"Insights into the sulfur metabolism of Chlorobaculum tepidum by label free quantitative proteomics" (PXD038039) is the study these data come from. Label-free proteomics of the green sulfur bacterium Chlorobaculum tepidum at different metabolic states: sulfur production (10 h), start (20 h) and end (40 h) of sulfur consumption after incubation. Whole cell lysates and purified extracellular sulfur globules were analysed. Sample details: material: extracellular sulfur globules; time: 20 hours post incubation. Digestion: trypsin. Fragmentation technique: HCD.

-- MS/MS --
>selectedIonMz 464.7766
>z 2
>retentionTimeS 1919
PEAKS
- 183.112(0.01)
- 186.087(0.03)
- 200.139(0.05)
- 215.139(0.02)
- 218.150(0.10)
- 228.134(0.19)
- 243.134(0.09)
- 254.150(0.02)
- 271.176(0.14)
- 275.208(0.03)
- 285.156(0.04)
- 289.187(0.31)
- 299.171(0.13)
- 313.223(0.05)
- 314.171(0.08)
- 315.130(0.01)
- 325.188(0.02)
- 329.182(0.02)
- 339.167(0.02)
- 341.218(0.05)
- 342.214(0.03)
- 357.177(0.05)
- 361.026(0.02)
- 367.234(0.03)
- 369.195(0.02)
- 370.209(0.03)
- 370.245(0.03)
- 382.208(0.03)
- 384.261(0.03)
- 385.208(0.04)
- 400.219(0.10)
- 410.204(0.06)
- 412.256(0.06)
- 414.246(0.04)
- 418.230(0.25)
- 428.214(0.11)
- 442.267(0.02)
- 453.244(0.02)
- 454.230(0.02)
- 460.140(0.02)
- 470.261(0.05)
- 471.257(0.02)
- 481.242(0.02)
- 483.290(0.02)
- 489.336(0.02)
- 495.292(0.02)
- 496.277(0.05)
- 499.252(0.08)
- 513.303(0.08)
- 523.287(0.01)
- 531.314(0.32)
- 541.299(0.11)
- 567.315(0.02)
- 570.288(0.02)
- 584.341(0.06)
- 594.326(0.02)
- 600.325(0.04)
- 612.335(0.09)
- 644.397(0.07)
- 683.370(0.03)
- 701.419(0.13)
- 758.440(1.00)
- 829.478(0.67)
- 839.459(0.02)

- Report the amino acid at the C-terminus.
  K, that is, lysine.

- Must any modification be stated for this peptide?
  The answer is no.

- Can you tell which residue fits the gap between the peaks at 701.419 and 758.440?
  Observed 57.021, residue mass 57.021, matched to glycine (G).

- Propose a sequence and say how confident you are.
  VAGGIIEAAK (99%)

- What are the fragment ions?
  186.087 (int(AGG)) | 200.139 (a3) | 215.139 (int(IE-CO)) | 218.150 (y2) | 228.134 (b3) | 243.134 (int(IE)) | 271.176 (y3-H2O) | 285.156 (b4) | 289.187 (y3) | 299.171 (int(AGGI)) | 314.171 (int(IEA)) | 341.218 (int(GGII)) | 385.208 (int(IEAA)) | 400.219 (y4-H2O) | 418.230 (y4) | 513.303 (y5-H2O) | 531.314 (y5) | 644.397 (y6) | 701.419 (y7) | 758.440 (y8) | 829.478 (y9)

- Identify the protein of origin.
  Succinate--CoA ligase [ADP-forming] subunit beta (sucC, Q8KFE7), residues 332 to 341.

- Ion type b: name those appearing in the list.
  b3 and b4.

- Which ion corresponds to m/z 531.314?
  m/z: 531.314 | Ion: y5 | Description: the last 5 residues (IEAAK), charge 1+

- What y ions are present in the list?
  y2, y3, y4, y5, y6, y7, y8 and y9.